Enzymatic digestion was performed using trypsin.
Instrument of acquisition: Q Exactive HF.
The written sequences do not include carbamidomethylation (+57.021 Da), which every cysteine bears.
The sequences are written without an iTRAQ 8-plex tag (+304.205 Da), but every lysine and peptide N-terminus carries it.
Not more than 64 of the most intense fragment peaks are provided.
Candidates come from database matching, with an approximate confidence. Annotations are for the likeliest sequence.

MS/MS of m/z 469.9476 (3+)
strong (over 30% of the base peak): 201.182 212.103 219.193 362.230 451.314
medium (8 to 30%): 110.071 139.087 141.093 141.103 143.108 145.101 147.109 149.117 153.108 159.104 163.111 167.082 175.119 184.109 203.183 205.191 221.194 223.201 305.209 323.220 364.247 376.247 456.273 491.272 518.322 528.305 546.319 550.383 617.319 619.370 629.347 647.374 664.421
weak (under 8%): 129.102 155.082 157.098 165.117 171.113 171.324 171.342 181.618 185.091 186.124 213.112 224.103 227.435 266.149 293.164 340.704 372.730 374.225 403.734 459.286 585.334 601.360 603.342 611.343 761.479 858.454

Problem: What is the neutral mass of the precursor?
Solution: Subtract 1.00728 from the m/z and multiply the result by 3: 1406.821 Da.

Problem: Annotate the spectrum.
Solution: 362.23 (b1); 451.31 (y1); 528.31 (b3-H2O); 305.21 (tag ion); 664.42 (y3); 647.37 (b4); 546.32 (b3); 550.38 (y2); 629.35 (b4-H2O); 619.37 (a4); 518.32 (a3); 858.45 (b6); 761.48 (y4); 372.73 (y4-NH3^2+); 459.29 (b2)

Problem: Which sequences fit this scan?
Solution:
1. GPSTPNVK - 99%

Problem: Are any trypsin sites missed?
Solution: No.

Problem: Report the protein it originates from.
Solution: Ubiquitin carboxyl-terminal hydrolase (A0A8C2R5P2), residues 220 to 227.